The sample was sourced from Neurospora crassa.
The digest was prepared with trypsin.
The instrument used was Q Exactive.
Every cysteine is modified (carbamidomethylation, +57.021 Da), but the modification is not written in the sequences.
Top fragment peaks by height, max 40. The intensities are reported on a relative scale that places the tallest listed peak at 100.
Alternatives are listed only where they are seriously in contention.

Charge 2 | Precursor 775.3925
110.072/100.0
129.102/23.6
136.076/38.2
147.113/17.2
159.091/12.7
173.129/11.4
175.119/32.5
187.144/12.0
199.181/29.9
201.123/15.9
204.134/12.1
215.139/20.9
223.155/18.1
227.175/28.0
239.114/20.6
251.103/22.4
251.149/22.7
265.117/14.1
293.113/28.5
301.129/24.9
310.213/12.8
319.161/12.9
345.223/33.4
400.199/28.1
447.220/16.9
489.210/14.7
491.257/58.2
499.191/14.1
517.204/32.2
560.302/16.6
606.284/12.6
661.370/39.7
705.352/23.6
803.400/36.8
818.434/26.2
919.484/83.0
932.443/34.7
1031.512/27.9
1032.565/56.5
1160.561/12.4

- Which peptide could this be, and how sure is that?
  {"LLYEVEGNTVQER": "good"}

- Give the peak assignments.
  immonium Y = 136.076 | y7 = 803.400 | y8 = 932.443 | y1 = 175.119 | a2 = 199.181 | b2 = 227.175 | y9 = 1031.512 | y10 = 1160.561
Looks chimeric with: DYTHLTIVDSQTR (2+), giving y4 = 491.257 | b4 = 517.204 | y5 = 606.284 | y6 = 705.352 | y7 = 818.434 | y8 = 919.484 | y9 = 1032.565